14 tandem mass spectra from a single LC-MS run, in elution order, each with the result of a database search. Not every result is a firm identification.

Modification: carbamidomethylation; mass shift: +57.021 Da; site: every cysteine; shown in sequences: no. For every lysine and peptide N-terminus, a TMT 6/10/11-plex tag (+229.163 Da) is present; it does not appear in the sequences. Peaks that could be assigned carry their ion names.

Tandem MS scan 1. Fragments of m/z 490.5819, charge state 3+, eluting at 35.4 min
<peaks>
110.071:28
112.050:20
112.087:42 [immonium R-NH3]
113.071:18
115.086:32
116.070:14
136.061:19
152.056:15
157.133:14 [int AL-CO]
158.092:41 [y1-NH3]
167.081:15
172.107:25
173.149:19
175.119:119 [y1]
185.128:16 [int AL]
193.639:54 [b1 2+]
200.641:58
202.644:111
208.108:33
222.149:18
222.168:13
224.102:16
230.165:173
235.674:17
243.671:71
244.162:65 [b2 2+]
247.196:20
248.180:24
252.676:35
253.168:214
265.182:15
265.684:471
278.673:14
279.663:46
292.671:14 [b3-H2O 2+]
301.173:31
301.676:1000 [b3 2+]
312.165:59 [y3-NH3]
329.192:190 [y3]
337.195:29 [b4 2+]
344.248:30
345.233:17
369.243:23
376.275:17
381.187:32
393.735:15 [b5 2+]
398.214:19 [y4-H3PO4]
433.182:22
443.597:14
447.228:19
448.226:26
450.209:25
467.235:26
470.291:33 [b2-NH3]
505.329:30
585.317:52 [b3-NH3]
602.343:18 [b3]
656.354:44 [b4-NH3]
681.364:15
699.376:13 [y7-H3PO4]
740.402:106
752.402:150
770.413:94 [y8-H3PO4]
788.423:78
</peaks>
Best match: RTDALTSS[Phospho]PGR, probability 0.80 or RTDALTS[Phospho]SPGR, probability 0.10 or RTDALT[Phospho]SSPGR, probability 0.10

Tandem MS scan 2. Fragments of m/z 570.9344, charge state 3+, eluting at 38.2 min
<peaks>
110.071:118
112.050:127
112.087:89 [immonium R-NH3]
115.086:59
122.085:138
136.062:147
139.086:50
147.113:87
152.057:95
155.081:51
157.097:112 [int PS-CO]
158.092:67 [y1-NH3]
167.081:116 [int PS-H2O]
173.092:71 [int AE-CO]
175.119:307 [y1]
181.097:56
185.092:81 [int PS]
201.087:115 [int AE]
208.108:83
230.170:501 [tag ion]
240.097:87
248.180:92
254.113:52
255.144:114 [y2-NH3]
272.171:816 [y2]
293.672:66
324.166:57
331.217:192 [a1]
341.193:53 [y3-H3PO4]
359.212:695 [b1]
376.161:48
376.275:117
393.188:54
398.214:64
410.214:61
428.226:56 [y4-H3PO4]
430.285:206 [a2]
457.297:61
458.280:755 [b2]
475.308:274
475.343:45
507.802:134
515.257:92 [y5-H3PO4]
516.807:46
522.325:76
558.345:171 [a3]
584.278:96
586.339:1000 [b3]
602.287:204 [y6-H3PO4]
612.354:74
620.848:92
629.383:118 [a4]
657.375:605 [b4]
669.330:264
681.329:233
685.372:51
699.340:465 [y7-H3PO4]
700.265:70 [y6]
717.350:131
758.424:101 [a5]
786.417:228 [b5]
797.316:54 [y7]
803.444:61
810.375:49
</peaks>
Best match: EVQAEQPSSSS[Phospho]PR, probability 0.95
PTMs: phosphorylation on S11 | Calculated mass: 1709.7824 Da | Order not shown by the fragments: S8-S11

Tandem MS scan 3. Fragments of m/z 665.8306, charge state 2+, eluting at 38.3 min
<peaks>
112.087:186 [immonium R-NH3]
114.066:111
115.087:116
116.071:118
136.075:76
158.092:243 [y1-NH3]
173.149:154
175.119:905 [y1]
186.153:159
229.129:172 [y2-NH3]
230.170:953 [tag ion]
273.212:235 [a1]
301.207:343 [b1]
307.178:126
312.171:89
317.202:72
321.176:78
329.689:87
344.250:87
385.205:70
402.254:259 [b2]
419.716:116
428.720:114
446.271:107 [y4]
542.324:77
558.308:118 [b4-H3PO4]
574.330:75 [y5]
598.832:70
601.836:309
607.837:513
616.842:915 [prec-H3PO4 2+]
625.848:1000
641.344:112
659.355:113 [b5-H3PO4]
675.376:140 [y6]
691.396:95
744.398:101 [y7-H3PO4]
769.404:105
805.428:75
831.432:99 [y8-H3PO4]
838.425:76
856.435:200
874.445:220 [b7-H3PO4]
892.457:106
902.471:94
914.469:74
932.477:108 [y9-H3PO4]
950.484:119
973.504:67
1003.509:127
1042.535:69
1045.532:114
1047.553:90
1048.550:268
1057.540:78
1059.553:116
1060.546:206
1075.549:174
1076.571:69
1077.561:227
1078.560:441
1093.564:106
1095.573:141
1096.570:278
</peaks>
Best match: ATSS[Phospho]TQSLAR, probability 0.85 or ATS[Phospho]STQSLAR, probability 0.15
PTMs: phosphorylation on S4 | Calculated mass: 1329.6492 Da | Order not shown by the fragments: S3-S4, S7-A9

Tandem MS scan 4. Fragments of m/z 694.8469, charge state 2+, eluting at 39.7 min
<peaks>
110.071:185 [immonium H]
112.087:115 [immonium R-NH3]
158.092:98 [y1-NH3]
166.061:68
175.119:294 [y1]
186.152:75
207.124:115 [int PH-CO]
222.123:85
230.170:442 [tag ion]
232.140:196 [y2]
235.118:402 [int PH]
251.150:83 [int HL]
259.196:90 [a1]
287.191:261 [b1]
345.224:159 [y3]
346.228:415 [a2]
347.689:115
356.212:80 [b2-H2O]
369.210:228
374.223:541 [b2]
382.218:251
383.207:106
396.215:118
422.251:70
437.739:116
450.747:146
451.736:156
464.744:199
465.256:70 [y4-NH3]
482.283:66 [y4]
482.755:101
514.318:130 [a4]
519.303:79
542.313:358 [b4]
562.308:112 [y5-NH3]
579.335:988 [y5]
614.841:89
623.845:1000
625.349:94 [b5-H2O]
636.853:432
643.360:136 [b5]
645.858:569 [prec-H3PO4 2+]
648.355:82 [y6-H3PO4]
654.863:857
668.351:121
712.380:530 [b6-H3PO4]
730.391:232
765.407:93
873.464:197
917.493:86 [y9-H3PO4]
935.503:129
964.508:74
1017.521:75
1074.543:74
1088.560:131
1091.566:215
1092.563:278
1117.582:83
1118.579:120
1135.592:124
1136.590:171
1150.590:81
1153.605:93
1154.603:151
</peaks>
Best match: GSPATS[Phospho]PHLGR, probability 0.99
PTMs: phosphorylation on S6 | Calculated mass: 1387.6812 Da | Order not shown by the fragments: P3-A4

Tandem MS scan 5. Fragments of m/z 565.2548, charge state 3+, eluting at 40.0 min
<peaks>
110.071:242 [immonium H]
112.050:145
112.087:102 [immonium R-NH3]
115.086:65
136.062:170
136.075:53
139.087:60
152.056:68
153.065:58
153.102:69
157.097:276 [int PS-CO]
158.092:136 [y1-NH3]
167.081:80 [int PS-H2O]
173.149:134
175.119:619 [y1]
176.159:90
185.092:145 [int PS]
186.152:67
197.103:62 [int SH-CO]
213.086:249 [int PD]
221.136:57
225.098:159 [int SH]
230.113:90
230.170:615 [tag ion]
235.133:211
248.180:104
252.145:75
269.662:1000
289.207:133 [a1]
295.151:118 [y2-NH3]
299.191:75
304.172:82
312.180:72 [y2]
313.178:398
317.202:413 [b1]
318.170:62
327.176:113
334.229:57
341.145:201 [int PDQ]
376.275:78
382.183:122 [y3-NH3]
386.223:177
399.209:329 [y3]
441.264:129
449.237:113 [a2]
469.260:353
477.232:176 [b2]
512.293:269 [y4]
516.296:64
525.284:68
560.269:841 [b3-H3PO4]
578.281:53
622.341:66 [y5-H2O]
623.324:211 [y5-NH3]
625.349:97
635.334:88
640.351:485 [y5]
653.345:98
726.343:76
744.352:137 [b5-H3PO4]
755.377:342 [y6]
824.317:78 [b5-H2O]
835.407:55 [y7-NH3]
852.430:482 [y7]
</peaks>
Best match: SCT[Phospho]PSPDQISHR, probability 0.85 or SCTPS[Phospho]PDQISHR, probability 0.10
PTMs: phosphorylation on T3 | Calculated mass: 1692.7494 Da | Order not shown by the fragments: T3-S5

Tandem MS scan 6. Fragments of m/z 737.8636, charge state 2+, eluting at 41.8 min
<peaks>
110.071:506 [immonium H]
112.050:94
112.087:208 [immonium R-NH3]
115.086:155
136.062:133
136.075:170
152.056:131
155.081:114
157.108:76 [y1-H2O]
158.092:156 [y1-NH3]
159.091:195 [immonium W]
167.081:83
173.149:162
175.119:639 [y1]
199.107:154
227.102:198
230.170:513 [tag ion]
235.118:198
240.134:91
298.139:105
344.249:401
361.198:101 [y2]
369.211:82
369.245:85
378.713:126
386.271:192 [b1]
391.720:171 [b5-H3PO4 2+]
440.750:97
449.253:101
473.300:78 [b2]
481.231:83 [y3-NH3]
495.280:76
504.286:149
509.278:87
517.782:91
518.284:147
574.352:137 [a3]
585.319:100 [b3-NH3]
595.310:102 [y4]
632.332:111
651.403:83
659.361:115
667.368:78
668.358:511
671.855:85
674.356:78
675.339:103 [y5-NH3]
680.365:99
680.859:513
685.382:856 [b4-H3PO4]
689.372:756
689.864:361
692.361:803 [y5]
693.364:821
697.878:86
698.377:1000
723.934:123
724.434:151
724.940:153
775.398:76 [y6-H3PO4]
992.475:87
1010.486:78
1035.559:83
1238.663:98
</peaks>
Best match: RSET[Phospho]PPHWR, probability 0.99
PTMs: phosphorylation on T4 | Calculated mass: 1473.7081 Da | Order not shown by the fragments: E3-T4, P6-H7

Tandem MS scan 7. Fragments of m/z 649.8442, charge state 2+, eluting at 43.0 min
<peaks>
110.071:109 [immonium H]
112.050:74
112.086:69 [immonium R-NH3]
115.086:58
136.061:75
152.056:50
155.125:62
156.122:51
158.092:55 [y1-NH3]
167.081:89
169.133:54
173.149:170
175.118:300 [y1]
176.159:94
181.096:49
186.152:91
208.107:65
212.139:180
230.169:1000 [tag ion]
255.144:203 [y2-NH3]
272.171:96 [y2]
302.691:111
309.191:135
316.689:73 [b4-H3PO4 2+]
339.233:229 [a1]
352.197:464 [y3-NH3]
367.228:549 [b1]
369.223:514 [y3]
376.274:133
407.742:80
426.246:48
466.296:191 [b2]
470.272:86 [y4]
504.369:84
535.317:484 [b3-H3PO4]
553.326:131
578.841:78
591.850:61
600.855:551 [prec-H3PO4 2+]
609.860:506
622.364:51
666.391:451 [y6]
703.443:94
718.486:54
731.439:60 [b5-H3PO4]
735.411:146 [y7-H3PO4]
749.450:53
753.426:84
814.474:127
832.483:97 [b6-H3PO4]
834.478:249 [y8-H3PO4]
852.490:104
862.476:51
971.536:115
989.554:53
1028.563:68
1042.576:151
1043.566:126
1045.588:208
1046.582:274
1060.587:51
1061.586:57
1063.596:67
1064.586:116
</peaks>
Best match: HVS[Phospho]PVTPPR, probability 0.98
PTMs: phosphorylation on S3 | Calculated mass: 1297.6747 Da | Order not shown by the fragments: P4-V5

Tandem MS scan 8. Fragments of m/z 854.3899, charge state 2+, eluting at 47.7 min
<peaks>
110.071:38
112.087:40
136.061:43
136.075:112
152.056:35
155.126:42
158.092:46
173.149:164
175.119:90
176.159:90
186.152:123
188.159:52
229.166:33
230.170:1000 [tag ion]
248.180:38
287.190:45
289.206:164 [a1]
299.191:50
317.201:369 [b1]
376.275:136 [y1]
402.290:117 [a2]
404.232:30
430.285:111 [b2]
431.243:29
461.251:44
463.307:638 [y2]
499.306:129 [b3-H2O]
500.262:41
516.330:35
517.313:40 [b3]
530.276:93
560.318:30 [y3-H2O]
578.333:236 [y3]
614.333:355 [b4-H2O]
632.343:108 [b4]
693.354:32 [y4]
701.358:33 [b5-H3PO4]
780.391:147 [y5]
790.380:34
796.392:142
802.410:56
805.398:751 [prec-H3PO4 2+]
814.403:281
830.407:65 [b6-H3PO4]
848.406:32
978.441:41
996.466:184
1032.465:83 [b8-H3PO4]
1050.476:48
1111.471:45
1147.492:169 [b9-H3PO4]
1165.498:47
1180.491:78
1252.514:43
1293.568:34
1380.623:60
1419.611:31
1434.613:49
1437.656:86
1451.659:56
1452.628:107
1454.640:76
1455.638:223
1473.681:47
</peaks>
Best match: SLSDS[Phospho]ESDDSK, probability 0.55 or SLS[Phospho]DSESDDSK, probability 0.40

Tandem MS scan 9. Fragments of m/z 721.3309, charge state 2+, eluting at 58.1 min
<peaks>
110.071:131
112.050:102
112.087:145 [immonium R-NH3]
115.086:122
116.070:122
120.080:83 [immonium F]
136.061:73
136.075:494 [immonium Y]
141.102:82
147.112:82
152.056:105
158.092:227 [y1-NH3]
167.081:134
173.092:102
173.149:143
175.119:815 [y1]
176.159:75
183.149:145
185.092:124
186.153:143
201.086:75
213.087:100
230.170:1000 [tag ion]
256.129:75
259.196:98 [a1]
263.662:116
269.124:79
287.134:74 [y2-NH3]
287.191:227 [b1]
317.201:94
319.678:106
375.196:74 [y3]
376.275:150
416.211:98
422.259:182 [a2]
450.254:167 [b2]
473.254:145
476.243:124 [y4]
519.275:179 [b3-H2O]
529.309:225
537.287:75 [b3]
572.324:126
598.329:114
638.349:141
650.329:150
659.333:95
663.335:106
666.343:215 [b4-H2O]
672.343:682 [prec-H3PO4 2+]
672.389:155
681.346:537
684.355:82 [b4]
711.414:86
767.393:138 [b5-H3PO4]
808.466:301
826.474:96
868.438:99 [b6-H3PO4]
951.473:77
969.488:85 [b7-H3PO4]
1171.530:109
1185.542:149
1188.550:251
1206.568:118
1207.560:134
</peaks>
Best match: GYSFT[Phospho]TTAER, probability 0.55 or GYSFTT[Phospho]TAER, probability 0.35

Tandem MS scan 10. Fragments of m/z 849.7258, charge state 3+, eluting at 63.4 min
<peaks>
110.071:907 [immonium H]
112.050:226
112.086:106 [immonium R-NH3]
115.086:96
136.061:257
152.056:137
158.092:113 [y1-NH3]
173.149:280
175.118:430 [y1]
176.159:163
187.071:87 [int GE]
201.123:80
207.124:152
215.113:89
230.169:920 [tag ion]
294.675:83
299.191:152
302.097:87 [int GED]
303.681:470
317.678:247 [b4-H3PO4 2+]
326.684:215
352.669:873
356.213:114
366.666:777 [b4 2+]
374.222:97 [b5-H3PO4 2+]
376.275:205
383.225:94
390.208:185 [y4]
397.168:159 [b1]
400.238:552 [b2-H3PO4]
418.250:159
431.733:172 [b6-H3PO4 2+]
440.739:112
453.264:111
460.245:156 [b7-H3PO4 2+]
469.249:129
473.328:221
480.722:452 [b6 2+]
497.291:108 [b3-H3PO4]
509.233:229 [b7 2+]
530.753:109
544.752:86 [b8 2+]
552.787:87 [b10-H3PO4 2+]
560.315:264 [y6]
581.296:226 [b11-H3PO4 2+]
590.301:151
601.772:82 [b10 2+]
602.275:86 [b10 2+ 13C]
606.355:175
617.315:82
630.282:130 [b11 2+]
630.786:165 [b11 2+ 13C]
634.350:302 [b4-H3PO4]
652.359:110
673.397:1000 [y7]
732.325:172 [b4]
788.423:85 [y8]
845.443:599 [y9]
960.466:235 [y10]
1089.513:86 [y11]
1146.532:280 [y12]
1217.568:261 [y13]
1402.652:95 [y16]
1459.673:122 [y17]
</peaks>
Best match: S[Phospho]TPHLDGAGGGAAGEDGDLGLGSAR, probability 0.95
PTMs: phosphorylation on S1 | Calculated mass: 2546.1601 Da | Order not shown by the fragments: T2-H4, L5-D6, G20-L21, G22-A24

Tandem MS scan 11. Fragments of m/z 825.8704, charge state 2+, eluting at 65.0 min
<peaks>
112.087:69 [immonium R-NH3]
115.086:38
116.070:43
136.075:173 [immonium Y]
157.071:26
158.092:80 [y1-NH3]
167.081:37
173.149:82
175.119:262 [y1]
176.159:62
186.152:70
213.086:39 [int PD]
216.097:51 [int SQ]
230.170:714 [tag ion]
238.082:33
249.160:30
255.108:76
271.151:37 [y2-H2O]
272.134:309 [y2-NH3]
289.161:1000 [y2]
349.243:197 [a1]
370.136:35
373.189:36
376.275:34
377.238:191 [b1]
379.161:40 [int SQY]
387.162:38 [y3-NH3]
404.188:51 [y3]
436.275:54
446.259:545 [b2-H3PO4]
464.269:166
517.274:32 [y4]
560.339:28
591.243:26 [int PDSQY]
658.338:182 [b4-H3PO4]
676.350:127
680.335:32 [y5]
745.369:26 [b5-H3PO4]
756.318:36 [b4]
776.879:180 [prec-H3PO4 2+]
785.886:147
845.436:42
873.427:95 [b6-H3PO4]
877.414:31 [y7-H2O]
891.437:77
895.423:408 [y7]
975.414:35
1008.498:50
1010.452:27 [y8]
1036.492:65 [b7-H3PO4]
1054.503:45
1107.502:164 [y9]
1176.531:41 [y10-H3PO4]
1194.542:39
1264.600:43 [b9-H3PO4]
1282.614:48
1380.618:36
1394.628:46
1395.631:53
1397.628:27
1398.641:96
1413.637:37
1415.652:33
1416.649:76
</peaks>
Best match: FS[Phospho]PDSQYIDNR, probability 0.99
PTMs: phosphorylation on S2 | Calculated mass: 1649.7290 Da | Order not shown by the fragments: S5-Q6

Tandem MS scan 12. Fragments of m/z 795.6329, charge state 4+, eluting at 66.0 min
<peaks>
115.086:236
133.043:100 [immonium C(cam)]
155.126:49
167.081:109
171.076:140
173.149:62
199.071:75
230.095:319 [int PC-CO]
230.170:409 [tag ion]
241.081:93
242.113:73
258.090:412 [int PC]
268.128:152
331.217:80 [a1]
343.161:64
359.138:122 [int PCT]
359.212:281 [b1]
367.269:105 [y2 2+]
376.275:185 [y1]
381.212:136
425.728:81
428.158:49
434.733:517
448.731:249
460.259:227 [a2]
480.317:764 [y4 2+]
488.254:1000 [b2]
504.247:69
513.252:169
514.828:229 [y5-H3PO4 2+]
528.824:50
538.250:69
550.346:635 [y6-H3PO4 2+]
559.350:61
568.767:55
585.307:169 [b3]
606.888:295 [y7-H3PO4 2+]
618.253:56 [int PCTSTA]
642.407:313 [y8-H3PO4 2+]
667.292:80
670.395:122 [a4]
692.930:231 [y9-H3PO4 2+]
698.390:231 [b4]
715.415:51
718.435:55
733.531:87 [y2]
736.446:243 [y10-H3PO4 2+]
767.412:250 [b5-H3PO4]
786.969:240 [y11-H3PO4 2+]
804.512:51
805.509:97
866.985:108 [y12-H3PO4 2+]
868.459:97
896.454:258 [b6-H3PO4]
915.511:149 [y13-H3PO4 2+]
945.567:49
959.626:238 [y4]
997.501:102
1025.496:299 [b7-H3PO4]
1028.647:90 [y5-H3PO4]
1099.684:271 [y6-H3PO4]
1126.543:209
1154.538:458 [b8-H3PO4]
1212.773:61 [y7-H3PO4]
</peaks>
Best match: EEPLS[Phospho]EEEPCTSTAIAS[Phospho]PEKK, probability 0.99
PTMs: phosphorylation on S5 and phosphorylation on S17 | Calculated mass: 3178.5002 Da | Order not shown by the fragments: S5-S17, P18-E19

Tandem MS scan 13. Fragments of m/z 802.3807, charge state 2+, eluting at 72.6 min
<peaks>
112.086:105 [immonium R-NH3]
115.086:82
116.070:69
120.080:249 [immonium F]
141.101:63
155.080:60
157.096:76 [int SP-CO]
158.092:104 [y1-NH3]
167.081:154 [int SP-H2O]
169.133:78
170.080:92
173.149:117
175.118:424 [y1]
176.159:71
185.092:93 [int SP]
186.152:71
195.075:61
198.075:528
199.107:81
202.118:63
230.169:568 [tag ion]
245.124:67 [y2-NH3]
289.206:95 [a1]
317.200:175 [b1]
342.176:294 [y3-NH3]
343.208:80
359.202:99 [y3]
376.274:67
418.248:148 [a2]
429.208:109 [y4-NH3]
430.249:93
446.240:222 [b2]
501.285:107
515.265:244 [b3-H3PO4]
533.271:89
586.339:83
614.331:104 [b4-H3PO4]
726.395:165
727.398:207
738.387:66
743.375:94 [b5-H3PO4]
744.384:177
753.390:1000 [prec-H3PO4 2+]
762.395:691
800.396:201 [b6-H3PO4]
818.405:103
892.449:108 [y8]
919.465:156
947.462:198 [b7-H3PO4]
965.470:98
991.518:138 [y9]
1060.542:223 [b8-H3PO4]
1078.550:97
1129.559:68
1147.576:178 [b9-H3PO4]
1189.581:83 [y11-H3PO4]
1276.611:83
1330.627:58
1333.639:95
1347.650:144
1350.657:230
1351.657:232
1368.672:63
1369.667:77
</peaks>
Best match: SES[Phospho]VEGFLSPSR, probability 0.80 or SESVEGFLS[Phospho]PSR, probability 0.15

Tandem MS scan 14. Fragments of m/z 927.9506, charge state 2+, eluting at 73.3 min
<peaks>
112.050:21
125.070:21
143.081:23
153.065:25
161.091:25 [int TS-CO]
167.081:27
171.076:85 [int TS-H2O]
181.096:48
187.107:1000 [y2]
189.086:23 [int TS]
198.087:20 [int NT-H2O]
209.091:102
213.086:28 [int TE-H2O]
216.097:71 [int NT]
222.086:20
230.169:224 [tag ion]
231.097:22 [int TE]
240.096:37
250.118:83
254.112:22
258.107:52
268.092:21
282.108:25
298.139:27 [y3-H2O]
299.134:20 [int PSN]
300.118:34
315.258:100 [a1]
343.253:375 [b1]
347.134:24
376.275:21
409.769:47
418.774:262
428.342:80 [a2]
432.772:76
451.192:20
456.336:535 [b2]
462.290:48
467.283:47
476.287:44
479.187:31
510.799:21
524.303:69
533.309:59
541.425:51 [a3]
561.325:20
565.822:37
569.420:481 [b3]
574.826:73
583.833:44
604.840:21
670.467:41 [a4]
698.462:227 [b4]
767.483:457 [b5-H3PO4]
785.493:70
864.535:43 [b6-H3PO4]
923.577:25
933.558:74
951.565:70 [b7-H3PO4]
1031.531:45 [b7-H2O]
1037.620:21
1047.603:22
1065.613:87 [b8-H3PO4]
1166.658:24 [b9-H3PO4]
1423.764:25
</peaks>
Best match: LIIES[Phospho]PSNTSSTEPA, probability 0.95
PTMs: phosphorylation on S5 | Calculated mass: 1853.8862 Da | Order not shown by the fragments: S5-E13, P14-A15

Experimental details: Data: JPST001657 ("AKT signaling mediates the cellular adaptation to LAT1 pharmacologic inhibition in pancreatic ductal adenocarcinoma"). Biological source: Homo sapiens. The study asks how pancreatic cancer cells adapt to pharmacologic inhibition of the amino acid transporter LAT1. MIA PaCa-2 cells were treated with the LAT1 inhibitor JPH203, and a second experiment combined it with the AKT inhibitor MK-2206. Each experiment is one TMT-multiplexed set: the phosphoproteomics set was enriched by IMAC and run as several fractions, and the combination set was run as two runs. Enzyme: trypsin. Instrument used: Q Exactive.